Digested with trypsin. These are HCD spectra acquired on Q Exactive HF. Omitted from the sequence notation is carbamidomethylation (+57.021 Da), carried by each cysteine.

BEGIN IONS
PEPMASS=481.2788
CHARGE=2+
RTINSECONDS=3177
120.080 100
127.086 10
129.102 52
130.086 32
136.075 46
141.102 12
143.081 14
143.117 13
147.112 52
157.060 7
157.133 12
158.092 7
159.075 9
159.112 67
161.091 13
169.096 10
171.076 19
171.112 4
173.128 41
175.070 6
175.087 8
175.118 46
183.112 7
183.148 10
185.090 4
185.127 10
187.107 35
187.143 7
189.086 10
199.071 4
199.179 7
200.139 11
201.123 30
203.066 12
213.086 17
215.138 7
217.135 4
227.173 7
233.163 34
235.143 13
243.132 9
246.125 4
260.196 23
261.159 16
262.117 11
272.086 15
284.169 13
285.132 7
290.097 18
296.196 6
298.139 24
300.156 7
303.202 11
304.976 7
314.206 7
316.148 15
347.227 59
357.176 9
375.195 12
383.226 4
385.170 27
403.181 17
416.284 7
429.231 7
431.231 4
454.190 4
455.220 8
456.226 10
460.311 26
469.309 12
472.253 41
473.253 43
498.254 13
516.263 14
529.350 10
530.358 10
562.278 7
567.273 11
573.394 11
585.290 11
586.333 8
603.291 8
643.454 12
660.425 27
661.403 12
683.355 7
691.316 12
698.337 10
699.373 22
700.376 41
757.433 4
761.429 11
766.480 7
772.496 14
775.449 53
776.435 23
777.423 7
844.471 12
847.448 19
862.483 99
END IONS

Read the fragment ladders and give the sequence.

Since the precursor at m/z 481.2788 has charge 2+, its neutral mass is 960.543 Da.

We read the y series from the C-terminus, starting from water plus a proton (19.018):
y1 147.112: +128.094 = K
y2 260.196: +113.084 = L/I
y3 347.227: +87.031 = S
y4 460.311: +113.084 = L/I
y5 573.394: +113.083 = L/I
y6 660.425: +87.031 = S
y7 775.449: +115.024 = D
y8 862.483: +87.034 = S
Subtracting the last y ion from MH+: 99.07 = V

The spectrum is assigned to VSDSLLSLK, calculated mass 960.549 Da. The masses do not tell L from I, so that choice is not read from the ladders.

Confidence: 99%
Peak annotations: 147.112 [y(1)], 260.196 [y(2)], 347.227 [y(3)], 460.311 [y(4)], 573.394 [y(5)], 660.425 [y(6)], 775.449 [y(7)], 862.483 [y(8)], 187.107 [b(2)], 129.102 [y(1)-H2O], 130.086 [y(1)-NH3], 844.471 [y(8)-H2O], 169.096 [b(2)-H2O], 159.112 [a(2)], 272.086 [int. SDS-H2O], 290.097 [int. SDS], 296.196 [int. SLL-H2O], 298.139 [int. DSL-H2O], 314.206 [int. SLL], 316.148 [int. DSL], 403.181 [int. SDSL], 429.231 [int. DSLL]